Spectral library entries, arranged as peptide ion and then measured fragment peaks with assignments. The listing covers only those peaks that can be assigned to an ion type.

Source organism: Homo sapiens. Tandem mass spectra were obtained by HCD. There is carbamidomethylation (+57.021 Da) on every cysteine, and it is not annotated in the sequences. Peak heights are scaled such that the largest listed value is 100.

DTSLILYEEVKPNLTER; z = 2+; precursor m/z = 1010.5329
175.1186 11 y1
199.1787 4 internal LI-CO
217.0808 4 b2
227.1750 7 internal LI
286.1028 42 b3-H2O
304.1131 15 b3
314.2045 4 internal SLI
329.1805 8 internal NLT
387.1966 8 y3-H2O
399.1850 49 b4-H2O
405.2079 8 y3
417.1974 48 b4
502.2866 4 a5
512.2703 14 b5-H2O
530.2811 52 b5
607.8232 4 y10²⁺
625.3539 10 b6-H2O
643.3649 14 b6
689.3530 15 y11²⁺
712.3613 4 y6-NH3
729.3857 100 y6
745.8927 21 y12²⁺
802.4404 8 y13²⁺
806.4238 4 b7
857.4829 36 y7
956.5496 29 y8
1001.5259 7 precursor-H2O²⁺
1064.5190 4 b9
1085.5912 35 y9
1214.6320 52 y10
1377.6987 76 y11
1490.7842 56 y12
1585.8522 4 y13-H2O
1603.8674 14 y13
1604.8689 16 y13 M+1
P(correct): 0.99

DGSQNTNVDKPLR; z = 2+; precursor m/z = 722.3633
101.0713 16 immonium Q
173.0551 22 b2
175.1184 32 y1
198.0869 5 internal SQ-H2O
216.0979 18 internal SQ
232.0924 4 a3
242.0766 21 b3-H2O
243.1087 5 internal QN
260.0871 7 b3
330.1410 5 internal SQN
370.1346 20 b4-H2O
385.2545 100 y3
388.1475 15 b4
513.3500 78 y4
583.8213 4 y10-H2O²⁺
584.3102 18 y10-NH3²⁺
592.8212 15 y10²⁺
603.2333 5 b6
627.8298 5 y11-NH3²⁺
628.3783 37 y5
636.3390 17 y11²⁺
664.8464 44 y12²⁺
713.3562 17 precursor-H2O²⁺
713.8525 49 precursor-NH3²⁺
727.4461 17 y6
799.3297 5 b8-NH3
816.3503 11 b8
824.4633 4 y7-NH3
841.4825 45 y7
931.3730 6 b9
942.5323 40 y8
1039.5518 15 y9-NH3
1056.5823 37 y9
1167.6135 5 y10-NH3
P(correct): 0.99

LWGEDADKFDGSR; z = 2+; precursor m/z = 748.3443
120.0805 36 immonium F
159.0910 26 immonium W
175.1184 37 y1
272.1745 61 a2
300.1699 48 b2
302.0966 6 internal GED
319.1712 70 y3
357.1892 6 b3
434.1960 10 y4
505.7249 6 y9²⁺
581.2673 19 y5
598.7583 54 y11²⁺
683.2858 19 y12-NH3²⁺
691.7990 58 y12²⁺
709.3619 32 y6
739.3350 11 precursor-H2O²⁺
824.3783 17 y7
895.4214 26 y8
1010.4495 33 y9
1139.4834 13 y10
1178.5051 12 y11-H2O
1196.5143 100 y11
P(correct): 0.99

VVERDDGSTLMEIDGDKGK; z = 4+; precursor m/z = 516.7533
147.1124 12 y1
171.1486 50 a2
187.1439 14 internal TL-CO
197.1276 9 internal TL-H2O
199.1432 16 b2
204.1337 14 y2
215.1385 11 internal TL
233.0946 15 internal ME-CO
261.0893 32 internal ME
332.2288 23 y3
401.1663 6 internal IDGD
496.7406 26 y9²⁺
504.2770 51 y5
601.2935 12 y6-H2O
602.2857 10 b11²⁺
619.3019 100 y6
622.6215 10 y17³⁺
655.6448 11 y18³⁺
732.3866 51 y7
771.3612 16 b7
840.3816 12 b8-H2O
843.4203 21 y8-H2O
858.3967 14 b8
861.4282 59 y8
941.4276 26 b9-H2O
959.4348 29 b9
992.4681 41 y9
1072.5272 18 b10
P(correct): 0.99

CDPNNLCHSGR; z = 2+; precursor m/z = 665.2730
110.0712 11 immonium H
133.0424 9 a1
175.1183 7 y1
184.1078 2 internal PN-CO
212.1017 9 internal PN
232.1390 8 y2
248.0695 5 a2
258.0530 1 b2-H2O
276.0634 19 b2
319.1710 14 y3
326.1448 10 internal PNN
422.1987 3 y7²⁺
439.2293 4 internal PNNL
456.2290 15 y4
470.7043 2 y8-NH3²⁺
479.2177 13 y8²⁺
518.7380 2 y9-H2O²⁺
519.2325 16 y9-NH3²⁺
527.7445 100 y9²⁺
585.2543 2 y10²⁺
616.2592 26 y5
656.2693 4 precursor-H2O²⁺
656.7588 15 precursor-NH3²⁺
714.2886 2 b6
729.3417 10 y6
843.3850 12 y7
957.4288 15 y8
1037.4456 3 y9-NH3
1054.4810 24 y9
P(correct): 0.99